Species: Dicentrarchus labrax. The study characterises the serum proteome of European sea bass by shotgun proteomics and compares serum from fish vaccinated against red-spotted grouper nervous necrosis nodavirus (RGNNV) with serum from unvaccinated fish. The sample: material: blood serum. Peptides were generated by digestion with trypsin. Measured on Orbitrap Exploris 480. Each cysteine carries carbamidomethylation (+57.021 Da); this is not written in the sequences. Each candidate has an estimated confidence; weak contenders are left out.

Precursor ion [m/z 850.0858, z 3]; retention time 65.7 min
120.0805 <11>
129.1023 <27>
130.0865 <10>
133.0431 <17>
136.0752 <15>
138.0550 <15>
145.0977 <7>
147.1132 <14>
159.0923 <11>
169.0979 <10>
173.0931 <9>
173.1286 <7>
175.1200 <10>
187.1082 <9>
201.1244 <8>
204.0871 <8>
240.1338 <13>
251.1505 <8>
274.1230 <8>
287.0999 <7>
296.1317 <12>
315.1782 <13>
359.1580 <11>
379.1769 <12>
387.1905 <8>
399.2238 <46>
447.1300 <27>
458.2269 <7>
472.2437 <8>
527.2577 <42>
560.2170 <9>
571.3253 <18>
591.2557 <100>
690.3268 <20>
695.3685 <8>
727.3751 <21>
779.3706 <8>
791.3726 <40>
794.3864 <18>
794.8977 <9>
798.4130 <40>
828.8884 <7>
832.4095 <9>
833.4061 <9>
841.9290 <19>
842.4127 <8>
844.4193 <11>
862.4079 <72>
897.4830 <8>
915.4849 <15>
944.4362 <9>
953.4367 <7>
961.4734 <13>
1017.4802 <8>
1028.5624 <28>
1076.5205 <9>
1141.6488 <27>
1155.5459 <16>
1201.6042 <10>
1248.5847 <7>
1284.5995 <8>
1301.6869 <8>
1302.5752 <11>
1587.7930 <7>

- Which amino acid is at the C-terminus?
  R, arginine.

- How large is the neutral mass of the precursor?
  Result 2547.236 Da; calc: (m/z − 1.00728) × 3.

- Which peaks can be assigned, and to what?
  C(cam) immonium: 133.0431
int. AT-CO: 145.0977
b2-H2O: 169.0979
int. AT: 173.0931
int. TV-CO: 173.1286
y1: 175.1200
b2: 187.1082
int. TV: 201.1244
b3-H2O: 240.1338
int. LC: 274.1230
int. GND: 287.0999
y5++: 296.1317
y3-CH4SO: 315.1782
int. SAEA: 359.1580
y3: 379.1769
b4: 387.1905
int. CGND: 447.1300
b5: 458.2269
y9-H2O++: 472.2437
y5-CH4SO: 527.2577
b11++: 571.3253
y5: 591.2557
y6: 690.3268
y7-CH4SO: 727.3751
y7: 791.3726
b15++: 794.3864
y8-CH4SO: 798.4130
precursor-NH3+++: 844.4193
y8: 862.4079
b9-H2O: 897.4830
b9: 915.4849
y9-NH3: 944.4362
y9: 961.4734
b10: 1028.5624
y10: 1076.5205
b11: 1141.6488
b12: 1301.6869
b15: 1587.7930

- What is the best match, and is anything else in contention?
  #1 VSAEALKTDILCGNDVATVPDM(ox)GR, 0.99